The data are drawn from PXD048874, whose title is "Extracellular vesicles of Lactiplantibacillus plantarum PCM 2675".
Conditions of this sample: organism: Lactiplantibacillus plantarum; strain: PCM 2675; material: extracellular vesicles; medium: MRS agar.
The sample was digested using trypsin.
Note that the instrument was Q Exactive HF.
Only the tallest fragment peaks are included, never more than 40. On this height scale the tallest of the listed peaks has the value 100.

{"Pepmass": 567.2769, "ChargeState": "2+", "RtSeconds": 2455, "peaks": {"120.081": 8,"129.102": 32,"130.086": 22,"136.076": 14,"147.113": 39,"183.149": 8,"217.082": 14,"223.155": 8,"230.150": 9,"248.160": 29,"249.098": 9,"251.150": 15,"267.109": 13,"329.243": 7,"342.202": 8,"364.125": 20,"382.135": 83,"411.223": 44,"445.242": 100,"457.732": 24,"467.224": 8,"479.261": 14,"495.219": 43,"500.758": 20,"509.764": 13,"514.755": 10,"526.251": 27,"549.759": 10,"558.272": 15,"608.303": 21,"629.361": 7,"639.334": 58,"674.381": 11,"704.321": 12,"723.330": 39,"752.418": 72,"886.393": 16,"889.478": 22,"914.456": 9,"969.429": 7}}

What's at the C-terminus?
K = lysine.

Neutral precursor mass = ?
Multiplying (m/z − 1.00728) by 2 gives a neutral mass of 1132.539 Da.

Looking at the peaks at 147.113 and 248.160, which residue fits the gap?
Difference 101.047, in line with threonine (T) (residue mass 101.048).

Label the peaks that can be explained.
147.113 [y1], 248.160 [y2], 411.223 [y3], 526.251 [y4], 639.334 [y5], 752.418 [y6], 889.478 [y7], 445.242 [y7++], 509.764 [y8++], 382.135 [b3], 495.219 [b4], 608.303 [b5], 723.330 [b6], 886.393 [b7], 129.102 [y1-H2O], 130.086 [y1-NH3], 230.150 [y2-H2O], 500.758 [y8-H2O++], 364.125 [b3-H2O], 969.429 [b8-H2O], 217.082 [a2], 467.224 [a4], 558.272 [p-H2O++], 223.155 [internal HL-CO], 249.098 [internal EH-H2O], 251.150 [internal HL], 267.109 [internal EH], 342.202 [internal LID], 479.261 [internal HLID], 136.076 [immonium Y]

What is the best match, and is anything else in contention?
N[+0.9840]EHLIDYTK [0.99]

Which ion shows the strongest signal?
The peak at m/z 445.242 belongs to y7++, i.e. the last 7 residues (HLIDYTK), charge 2+.

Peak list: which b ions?
b3, b4, b5, b6 and b7.